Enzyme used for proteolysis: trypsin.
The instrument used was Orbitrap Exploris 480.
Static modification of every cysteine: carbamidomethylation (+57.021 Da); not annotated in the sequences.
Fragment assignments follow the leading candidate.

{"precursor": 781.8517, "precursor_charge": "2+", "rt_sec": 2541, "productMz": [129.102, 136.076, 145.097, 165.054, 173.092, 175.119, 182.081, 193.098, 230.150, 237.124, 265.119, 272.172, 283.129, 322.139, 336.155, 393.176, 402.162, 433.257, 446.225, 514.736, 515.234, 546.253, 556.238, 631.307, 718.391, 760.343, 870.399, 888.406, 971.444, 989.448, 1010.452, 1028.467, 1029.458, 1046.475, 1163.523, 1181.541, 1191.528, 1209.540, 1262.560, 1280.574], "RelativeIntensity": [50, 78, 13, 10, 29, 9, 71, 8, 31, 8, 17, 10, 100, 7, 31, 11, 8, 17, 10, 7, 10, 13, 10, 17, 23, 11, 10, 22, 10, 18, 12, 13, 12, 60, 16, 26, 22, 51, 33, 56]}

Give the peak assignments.
283.129 is y2, 136.076 is Y immonium, 182.081 is y1, 1046.475 is b10, 1280.574 is b12, 1209.540 is b11, 1262.560 is b12-H2O, 336.155 is y3-H2O, 230.150 is b2, 173.092 is internal AT, 1181.541 is a11, 888.406 is b8, 1191.528 is b11-H2O, 989.448 is b9, 631.307 is b6, 265.119 is y2-H2O, 145.097 is internal AT-CO, 1028.467 is b10-H2O, 760.343 is b7, 393.176 is internal TGYA, 446.225 is b4, 870.399 is b8-H2O, 971.444 is b9-H2O, 556.238 is y5-H2O, 402.162 is internal TDGQ, 514.736 is b10-H2O(2+), 322.139 is internal TGY

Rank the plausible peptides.
1) TKTDGQEQTGYATY: 0.98